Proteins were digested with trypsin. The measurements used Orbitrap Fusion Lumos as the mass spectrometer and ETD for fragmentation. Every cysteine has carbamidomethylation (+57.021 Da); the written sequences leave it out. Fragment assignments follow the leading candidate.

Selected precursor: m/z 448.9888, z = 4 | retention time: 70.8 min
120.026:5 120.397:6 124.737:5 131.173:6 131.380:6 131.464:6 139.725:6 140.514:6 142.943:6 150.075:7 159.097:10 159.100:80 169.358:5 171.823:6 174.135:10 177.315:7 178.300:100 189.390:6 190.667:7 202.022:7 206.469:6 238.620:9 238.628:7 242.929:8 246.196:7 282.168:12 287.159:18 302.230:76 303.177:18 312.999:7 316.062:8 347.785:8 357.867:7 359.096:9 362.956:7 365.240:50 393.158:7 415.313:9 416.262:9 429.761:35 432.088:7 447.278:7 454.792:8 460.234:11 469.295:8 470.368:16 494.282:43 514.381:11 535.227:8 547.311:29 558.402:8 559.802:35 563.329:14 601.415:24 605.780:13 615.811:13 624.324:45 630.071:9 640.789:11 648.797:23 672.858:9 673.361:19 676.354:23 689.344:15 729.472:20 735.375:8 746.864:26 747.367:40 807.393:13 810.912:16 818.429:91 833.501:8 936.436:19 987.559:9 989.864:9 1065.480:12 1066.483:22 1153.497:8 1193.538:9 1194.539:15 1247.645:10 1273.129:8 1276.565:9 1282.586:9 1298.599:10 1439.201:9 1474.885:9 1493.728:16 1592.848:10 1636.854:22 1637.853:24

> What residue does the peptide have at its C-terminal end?
Arginine, i.e. R.

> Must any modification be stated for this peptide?
No, there is none to report.

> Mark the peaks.
303.177 y2 +QR, 416.262 y3 +I, 563.329 y4 +F, 159.100 z1 +R, 287.159 z2 +Q, 547.311 z4 +FI, 676.354 z5 +E, 807.393 z6 +M, 936.436 z7 +E, 1065.480 z8 +E, 1193.538 z9 +Q, 640.789 z10^2+ +S, 746.864 z12^2+ +LV, 810.912 z13^2+ +K, 174.135 c1 +R, 302.230 c2 +K, 415.313 c3 +L, 514.381 c4 +V, 601.415 c5 +S, 729.472 c6 +Q, 365.240 c6^2+, 429.761 c7^2+ +E, 987.559 c8 +E, 494.282 c8^2+, 559.802 c9^2+ +M, 1247.645 c10 +E, 624.324 c10^2+, 818.429 c13^2+ +FIQ, 1066.483 z8+1, 1194.539 z9+1, 1493.728 z12+1, 747.367 z12^2+ M+1

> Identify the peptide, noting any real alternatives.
{"RKLVSQEEMEFIQR": 0.99}

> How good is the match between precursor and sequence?
m/z (calc) = 448.9898; error = -2.3 ppm.